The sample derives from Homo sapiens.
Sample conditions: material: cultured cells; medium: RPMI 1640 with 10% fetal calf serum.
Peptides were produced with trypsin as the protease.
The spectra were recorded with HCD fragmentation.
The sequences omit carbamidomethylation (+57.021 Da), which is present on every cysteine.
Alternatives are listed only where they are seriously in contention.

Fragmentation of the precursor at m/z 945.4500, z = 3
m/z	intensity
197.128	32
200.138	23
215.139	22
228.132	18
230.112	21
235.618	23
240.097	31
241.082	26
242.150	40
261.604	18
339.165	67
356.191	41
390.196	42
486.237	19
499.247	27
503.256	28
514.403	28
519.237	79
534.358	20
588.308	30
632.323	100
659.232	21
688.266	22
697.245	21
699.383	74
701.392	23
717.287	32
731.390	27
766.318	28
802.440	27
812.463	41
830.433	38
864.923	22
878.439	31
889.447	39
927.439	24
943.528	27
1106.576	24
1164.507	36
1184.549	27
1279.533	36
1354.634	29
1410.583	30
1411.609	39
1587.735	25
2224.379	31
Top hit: QVQFPVIQLQ(deam)ELMDDCSAVLENEK
Reliability: 35%
Competing matches: QVQFPVIQLQELMDDCSAVLENEK with an M+1 precursor (prob. 25%); QVQFPVIQ(deam)LQELMDDCSAVLENEK (prob. 25%)
Protein: Glutamyl-tRNA(Gln) amidotransferase subunit A, mitochondrial (QRSL1, Q9H0R6)
Position in protein: 497-520
Taxon: Homo sapiens
Precursor neutral mass: 2833.328 Da
Peak labels under the best match: 390.196 (y(3)) | 519.237 (y(4)) | 632.323 (y(5)) | 731.390 (y(6)) | 802.440 (y(7)) | 889.447 (y(8)) | 1164.507 (y(10)) | 1279.533 (y(11)) | 1410.583 (y(12)) | 228.132 (b(2)) | 356.191 (b(3)) | 503.256 (b(4)) | 699.383 (b(6)) | 812.463 (b(7)) | 339.165 (b(3)-NH3) | 486.237 (b(4)-NH3) | 200.138 (a(2)) | 197.128 (PV internal) | 242.150 (IQ internal)